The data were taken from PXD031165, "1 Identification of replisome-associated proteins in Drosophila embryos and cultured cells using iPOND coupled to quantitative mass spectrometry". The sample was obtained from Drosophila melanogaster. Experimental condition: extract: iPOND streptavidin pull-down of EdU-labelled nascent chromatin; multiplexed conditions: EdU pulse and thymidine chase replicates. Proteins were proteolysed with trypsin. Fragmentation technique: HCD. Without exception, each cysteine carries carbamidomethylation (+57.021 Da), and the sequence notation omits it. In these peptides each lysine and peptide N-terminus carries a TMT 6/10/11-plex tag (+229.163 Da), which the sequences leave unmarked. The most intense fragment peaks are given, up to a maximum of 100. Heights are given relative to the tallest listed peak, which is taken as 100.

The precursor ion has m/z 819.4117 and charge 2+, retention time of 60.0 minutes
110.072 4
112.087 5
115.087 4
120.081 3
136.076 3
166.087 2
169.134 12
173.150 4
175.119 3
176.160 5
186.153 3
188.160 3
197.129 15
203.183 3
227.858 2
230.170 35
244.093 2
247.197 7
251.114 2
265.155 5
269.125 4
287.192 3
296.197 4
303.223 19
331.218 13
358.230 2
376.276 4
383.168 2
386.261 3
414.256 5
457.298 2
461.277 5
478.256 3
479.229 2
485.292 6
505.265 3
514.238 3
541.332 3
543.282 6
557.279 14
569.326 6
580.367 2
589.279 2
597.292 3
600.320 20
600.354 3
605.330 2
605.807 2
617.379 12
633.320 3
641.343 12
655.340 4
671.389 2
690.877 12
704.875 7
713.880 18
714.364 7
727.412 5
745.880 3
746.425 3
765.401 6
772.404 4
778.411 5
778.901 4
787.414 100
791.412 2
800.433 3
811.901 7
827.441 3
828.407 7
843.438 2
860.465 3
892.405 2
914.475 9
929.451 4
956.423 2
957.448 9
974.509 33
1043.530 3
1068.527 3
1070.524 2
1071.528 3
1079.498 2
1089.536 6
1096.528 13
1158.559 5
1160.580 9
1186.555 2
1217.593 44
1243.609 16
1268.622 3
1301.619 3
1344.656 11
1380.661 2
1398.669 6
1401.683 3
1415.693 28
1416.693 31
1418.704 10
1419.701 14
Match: TM[Oxidation]ADNNERPVVF
Estimated confidence: 99%
Molecular formula: C67[13C]4H113N18[15N]O23S
Calculated monoisotopic mass: 1636.8082 Da
Precursor error: +0.4 ppm
Matched intensity: 43%
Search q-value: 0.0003
Protein match: Malic enzyme (Men-b, E1JIZ4)
Protein positions: 433-444
Organism: Drosophila melanogaster
Peak labels: 112.09 (immonium R-NH3); 120.08 (immonium F); 166.09 (y1); 230.17 (tag ion); 265.16 (y2); 303.22 (a1); 331.22 (b1); 414.26 (b2-CH4SO); 461.28 (y4); 478.26 (b2); 485.29 (b3-CH4SO); 589.28 (b8²⁺); 600.32 (b4-CH4SO); 600.35 (y5-NH3); 617.38 (y5); 714.36 (b5-CH4SO); 746.43 (y6); 787.41 (precursor-CH4SO²⁺); 828.41 (b6-CH4SO); 843.44 (y7-NH3); 860.47 (y7); 892.41 (b6); 957.45 (b7-CH4SO); 974.51 (y8); 1071.53 (y9-H2O); 1089.54 (y9); 1160.58 (y10); 1243.61 (y11-CH4SO)